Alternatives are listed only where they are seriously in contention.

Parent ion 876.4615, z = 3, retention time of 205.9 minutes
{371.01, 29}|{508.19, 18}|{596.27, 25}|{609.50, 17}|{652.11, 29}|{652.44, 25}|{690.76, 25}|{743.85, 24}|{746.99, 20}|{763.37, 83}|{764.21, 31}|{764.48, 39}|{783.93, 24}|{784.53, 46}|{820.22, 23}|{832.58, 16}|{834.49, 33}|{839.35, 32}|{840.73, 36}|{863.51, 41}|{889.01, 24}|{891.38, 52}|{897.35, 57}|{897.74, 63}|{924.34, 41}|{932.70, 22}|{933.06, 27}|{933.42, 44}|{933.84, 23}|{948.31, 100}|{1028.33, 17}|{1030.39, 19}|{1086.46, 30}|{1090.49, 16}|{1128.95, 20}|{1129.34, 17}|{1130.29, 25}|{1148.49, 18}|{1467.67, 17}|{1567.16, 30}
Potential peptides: {"EGDSIGAKVTVVASGVPAGLGEPVFDR": 0.60, "other": 0.40}
Ion assignments: b4-H2O or b8-H2O 2+ 371.01, y21 3+ 690.76, b17 2+ 784.53, b18 2+ 820.22, b9-H2O or b19-H2O 2+ 839.35, y8 932.70, b21 2+ 933.42

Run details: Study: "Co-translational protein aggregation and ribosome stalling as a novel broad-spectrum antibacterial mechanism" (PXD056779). The sample derives from Escherichia coli. Experimental condition: material: cells. Enzymatic digestion was performed using trypsin. Spectra from LTQ Orbitrap Elite. Fragment masses are of low resolution, good to about 0.5 m/z.